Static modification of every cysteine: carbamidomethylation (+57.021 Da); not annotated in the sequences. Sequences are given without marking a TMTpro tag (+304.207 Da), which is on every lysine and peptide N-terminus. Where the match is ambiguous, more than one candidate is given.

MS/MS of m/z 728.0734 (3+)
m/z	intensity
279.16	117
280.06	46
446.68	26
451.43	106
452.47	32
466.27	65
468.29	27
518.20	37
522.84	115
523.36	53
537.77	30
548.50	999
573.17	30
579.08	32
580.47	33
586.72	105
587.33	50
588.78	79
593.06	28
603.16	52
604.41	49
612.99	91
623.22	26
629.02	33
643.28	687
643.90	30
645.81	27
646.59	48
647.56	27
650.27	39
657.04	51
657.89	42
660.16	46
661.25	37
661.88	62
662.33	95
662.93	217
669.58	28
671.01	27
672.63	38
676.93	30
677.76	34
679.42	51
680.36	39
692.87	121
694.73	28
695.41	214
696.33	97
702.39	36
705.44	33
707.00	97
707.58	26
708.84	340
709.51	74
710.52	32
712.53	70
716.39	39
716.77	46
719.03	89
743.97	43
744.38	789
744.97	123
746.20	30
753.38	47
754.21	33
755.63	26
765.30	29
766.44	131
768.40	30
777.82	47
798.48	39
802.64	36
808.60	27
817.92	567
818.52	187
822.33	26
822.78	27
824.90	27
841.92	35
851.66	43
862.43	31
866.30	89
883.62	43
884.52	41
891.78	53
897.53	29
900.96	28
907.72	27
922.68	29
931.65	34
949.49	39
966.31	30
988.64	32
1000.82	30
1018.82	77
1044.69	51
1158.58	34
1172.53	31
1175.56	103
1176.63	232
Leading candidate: YAFNMLQLMAFPK
Estimated confidence: 90%
Modifications: only the fixed ones; Intensity explained: 51%; Backbone bonds with an ion: 8 of 12; Neutral mass: 2181.198 Da; Order not fixed by the main ion series: A2-L6
Interpreted peaks:
* 548.50 = y2
* 744.38 = b10++
* 643.28 = b8++
* 817.92 = b11++
* 708.84 = b9++
* 695.41 = y3
* 766.44 = y4
* 522.84 = b6++
* 451.43 = y1
* 586.72 = b7++
* 696.33 = y3 13C
* 866.30 = b12++
* 1044.69 = b6
* 452.47 = y1 13C
* 897.53 = y5
* 468.29 = b1

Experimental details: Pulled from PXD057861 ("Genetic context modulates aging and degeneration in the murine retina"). This sample is of Mus musculus origin. Sample conditions: material: retina; mixed conditions: nine mouse strains at 4, 12 and 18 months, both sexes, plus pooled carrier channel. Enzymatic digestion was performed using trypsin. Run on Orbitrap Eclipse, fragmented with CID. Fragment m/z values are accurate only to about 0.5.